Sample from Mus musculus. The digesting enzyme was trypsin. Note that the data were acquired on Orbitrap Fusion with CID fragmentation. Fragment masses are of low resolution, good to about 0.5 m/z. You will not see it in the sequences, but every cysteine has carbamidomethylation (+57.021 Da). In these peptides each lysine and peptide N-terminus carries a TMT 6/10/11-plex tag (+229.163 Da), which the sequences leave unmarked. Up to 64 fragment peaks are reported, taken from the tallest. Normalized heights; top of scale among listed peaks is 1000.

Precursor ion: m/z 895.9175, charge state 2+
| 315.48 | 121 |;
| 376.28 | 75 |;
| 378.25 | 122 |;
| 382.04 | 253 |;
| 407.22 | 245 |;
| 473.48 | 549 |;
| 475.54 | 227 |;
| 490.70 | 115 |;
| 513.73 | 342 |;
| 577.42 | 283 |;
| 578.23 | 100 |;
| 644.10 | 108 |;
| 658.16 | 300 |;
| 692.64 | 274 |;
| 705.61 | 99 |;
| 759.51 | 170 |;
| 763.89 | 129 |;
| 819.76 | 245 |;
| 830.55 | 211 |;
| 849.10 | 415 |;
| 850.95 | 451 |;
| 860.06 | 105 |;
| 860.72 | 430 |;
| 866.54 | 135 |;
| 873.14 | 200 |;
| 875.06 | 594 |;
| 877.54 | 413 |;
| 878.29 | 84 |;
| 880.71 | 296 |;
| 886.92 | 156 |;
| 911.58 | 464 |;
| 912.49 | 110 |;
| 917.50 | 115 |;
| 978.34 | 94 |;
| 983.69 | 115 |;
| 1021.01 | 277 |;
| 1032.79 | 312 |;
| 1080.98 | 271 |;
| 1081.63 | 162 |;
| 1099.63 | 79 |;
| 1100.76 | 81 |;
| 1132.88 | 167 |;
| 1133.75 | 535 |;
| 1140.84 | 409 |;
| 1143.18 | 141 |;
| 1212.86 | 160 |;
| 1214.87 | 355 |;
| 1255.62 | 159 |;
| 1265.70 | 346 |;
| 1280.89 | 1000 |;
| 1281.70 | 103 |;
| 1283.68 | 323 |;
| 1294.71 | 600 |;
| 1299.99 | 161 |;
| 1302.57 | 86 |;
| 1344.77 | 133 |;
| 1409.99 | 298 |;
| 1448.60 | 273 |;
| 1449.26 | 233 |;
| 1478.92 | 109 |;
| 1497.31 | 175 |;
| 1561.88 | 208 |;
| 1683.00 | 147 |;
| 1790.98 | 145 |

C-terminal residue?
F, that is, phenylalanine.

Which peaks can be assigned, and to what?
y6 759.51
y9 1099.63
y10 1214.87
y12 1448.60
b3 577.42
b4 692.64
b6 917.50
b7 1032.79
b8 1133.75
b9 1280.89
b10 1409.99
y9-H2O 1081.63
y11-NH3 1344.77
b11-H2O 1478.92
a1 315.48
parent-H2O^2 886.92
b3 iso1 578.23
b9 iso1 1281.70

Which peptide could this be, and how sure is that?
ISFDPQDTFESEF
Estimated confidence: 0.99
Other contenders: none close

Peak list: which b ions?
b3, b4, b6, b7, b8, b9 and b10.

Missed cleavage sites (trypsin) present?
None.

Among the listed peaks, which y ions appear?
y6, y9, y10 and y12.

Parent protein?
Serine protease inhibitor A3K (Serpina3k, P07759), residues 218 to 230 (not unique: other genes encoding it, 1).